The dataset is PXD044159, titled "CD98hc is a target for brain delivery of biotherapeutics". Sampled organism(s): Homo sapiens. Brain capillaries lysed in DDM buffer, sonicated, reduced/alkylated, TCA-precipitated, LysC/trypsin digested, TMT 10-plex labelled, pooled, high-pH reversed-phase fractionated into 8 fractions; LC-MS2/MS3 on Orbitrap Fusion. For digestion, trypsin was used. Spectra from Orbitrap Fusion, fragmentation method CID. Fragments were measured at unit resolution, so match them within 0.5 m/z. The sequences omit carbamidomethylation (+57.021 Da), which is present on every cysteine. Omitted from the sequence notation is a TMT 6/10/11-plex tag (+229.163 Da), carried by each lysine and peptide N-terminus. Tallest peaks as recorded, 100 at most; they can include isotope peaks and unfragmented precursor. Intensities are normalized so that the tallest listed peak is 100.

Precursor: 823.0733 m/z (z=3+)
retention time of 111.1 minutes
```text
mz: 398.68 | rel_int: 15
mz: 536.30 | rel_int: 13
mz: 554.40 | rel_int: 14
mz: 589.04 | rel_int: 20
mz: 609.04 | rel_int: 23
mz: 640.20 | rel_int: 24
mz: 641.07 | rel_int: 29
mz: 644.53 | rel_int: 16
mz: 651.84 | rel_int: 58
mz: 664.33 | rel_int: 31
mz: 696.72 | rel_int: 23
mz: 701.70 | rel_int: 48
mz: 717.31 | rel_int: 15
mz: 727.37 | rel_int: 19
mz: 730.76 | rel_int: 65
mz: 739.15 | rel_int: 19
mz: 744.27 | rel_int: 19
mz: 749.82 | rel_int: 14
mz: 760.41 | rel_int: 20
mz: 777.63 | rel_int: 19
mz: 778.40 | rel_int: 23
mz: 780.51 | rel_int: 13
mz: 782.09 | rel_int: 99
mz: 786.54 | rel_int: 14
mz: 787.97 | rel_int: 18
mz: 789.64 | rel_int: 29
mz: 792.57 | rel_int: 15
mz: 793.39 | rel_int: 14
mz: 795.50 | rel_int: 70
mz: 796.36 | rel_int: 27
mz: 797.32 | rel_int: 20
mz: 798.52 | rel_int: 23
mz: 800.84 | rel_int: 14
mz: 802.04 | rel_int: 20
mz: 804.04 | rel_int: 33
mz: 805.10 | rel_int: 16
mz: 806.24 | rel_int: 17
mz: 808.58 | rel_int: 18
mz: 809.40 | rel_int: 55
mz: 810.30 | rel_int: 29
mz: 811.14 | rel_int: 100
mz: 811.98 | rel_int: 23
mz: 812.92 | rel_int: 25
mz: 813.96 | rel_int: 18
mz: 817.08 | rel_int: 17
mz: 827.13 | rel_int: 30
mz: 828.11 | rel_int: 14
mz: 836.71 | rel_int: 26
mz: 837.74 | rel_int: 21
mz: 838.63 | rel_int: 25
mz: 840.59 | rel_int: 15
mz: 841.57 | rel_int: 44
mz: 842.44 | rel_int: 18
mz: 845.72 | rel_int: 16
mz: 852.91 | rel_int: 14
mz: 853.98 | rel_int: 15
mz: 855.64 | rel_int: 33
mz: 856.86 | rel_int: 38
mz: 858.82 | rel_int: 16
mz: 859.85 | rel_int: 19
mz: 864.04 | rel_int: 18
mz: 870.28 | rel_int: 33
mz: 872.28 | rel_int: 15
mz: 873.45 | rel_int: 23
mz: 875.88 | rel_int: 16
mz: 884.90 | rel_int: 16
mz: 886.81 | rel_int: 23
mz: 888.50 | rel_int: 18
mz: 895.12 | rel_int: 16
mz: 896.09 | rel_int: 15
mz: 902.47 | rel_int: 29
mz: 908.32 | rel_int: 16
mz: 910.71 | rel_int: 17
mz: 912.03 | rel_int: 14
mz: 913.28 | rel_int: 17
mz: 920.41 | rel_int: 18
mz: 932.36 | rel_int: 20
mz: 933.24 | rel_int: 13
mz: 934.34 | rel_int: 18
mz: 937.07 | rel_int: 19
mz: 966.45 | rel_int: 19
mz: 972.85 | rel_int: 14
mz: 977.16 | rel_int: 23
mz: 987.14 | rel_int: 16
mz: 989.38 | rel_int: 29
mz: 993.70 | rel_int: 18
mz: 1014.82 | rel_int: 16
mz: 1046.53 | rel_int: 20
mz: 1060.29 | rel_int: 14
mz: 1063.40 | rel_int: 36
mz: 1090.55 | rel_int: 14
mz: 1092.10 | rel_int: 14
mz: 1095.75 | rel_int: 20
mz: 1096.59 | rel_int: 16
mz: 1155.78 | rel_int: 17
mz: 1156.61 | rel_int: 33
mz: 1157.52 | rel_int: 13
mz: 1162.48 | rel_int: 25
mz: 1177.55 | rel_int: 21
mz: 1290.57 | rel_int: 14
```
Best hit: GLWMSCVVQSTGHMQCK - firm, 99%
Mods: only the fixed ones
Theoretical neutral mass: 2466.2046 Da
Mass error: -2.6 ppm
Matched intensity: 20%
Cleavages seen: 10 of 16
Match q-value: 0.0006
Protein's organism: Homo sapiens
Precursor neutral mass: 2466.198 Da
Order not fixed by the main ion series: G1-M4, S5-V7, S10-T11
Annotation: 536.30 y2, 664.33 y3, 795.50 y4, 932.36 y5, 989.38 y6, 1177.55 y8, 875.88 y13 2+, 717.31 b4, 1063.40 b7, 1162.48 b8, 1290.57 b9, 902.47 b14 2+, 966.45 b15 2+, 1046.53 b16 2+, 730.76 b11-H2O 2+, 796.36 y4 iso1, 933.24 y5 iso1